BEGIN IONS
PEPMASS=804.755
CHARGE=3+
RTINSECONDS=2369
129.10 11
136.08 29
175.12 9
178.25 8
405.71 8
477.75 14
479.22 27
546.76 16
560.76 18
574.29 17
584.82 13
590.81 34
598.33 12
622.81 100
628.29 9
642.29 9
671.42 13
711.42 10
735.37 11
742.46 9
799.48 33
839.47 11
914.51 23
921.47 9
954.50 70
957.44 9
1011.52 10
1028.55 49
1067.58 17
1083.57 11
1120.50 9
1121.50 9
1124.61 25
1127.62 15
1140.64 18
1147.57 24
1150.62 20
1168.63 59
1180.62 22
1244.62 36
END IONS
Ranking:
  VNRVELQDITPPESVLQAM(+15.99)EK | 90%
Formula: C103H174N28O36S; Monoisotopic mass: 2411.2366 Da; Backbone bonds with an ion: 9 of 20; Residues the ladder does not order: V1-E5, P12-E13, S14-V15, L16-K21
Fragment matches: y1-H2O 129.10; b8++ 477.75; y10++ 574.29; b10++ 584.82; y11-CH4SO++ 590.81; b5 598.33; y11++ 622.81; b6 711.42; y6 735.37; b7 839.47; y8 921.47; b8 954.50; b9 1067.58; y10-CH4SO 1083.57; a10 1140.64; y10 1147.57; b10-H2O 1150.62; b10 1168.63; y11-CH4SO 1180.62; y11 1244.62
Probable second peptide in the scan: IHQHFFM(+15.99)YYVNDGAANVLVR, charge 3, m/z 804.06; its peaks: y1 175.12; y6 671.42; y7 742.46; y8 799.48; y9 914.51; b7 957.44; y10 1028.55; b8 1120.50; y11 1127.62

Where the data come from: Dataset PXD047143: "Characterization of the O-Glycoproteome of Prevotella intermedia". The material is from Prevotella intermedia ATCC 25611 = DSM 20706. Conditions of this sample: strain: ATCC 25611. Proteolysis was carried out with trypsin. The mass spectrometer was Orbitrap Fusion Lumos.